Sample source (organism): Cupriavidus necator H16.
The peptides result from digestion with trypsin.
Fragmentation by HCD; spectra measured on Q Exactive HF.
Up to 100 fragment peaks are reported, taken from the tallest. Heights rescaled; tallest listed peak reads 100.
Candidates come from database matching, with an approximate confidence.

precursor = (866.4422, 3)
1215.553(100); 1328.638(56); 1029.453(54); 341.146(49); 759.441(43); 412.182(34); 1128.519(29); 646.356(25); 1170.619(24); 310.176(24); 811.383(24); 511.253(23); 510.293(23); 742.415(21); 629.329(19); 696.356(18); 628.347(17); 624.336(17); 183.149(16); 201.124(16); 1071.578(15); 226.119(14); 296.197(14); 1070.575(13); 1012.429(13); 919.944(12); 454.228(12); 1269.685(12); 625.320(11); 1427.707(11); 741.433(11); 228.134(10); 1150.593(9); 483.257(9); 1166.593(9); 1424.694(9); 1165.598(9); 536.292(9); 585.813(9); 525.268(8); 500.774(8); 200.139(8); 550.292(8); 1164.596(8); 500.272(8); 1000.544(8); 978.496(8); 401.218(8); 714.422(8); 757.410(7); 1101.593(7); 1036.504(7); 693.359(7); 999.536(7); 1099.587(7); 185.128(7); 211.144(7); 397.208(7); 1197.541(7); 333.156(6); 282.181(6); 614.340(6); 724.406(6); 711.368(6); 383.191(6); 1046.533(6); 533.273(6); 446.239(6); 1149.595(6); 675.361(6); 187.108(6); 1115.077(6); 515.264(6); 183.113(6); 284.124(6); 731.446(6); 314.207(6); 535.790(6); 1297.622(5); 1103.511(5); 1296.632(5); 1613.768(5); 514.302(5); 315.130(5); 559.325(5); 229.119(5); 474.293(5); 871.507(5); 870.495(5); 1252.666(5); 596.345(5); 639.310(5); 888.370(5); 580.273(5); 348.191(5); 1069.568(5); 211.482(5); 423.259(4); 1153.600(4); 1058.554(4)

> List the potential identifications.
ISLFANIPQDAVISVW[Dioxidation]DADSIYK - 90%

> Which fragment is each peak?
- y2, 310.176
- y3, 423.259
- y4, 510.293
- y5, 625.320
- y6, 696.356
- y7, 811.383
- y8, 1029.453
- y9, 1128.519
- y10, 1215.553
- y11, 1328.638
- y12, 1427.707
- y14, 1613.768
- y16++, 919.944
- b2, 201.124
- b3, 314.207
- b6, 646.356
- b7, 759.441
- b10, 1099.587
- b11, 1170.619
- b12, 1269.685
- y8-NH3, 1012.429
- y10-H2O, 1197.541
- b2-H2O, 183.113
- b3-H2O, 296.197
- b5-H2O, 514.302
- b6-H2O, 628.347
- b6-NH3, 629.329
- b7-H2O, 741.433
- b7-NH3, 742.415
- b11-NH3, 1153.600
- b12-NH3, 1252.666
- a7, 731.446
- a10, 1071.578
- int(IP-CO), 183.149
- int(SV), 187.108
- int(NI-CO), 200.139
- int(IP), 211.144
- int(PQ), 226.119
- int(NI), 228.134
- int(QDA), 315.130
- int(FAN), 333.156
- int(PQD), 341.146
- int(SLF), 348.191
- int(PQDA), 412.182
- int(LFAN), 446.239
- int(IPQD), 454.228
- int(PQDAV), 511.253
- int(PQDAVI), 624.336

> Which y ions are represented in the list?
y2, y3, y4, y5, y6, y7, y8, y9, y10, y11, y12, y14 and y16.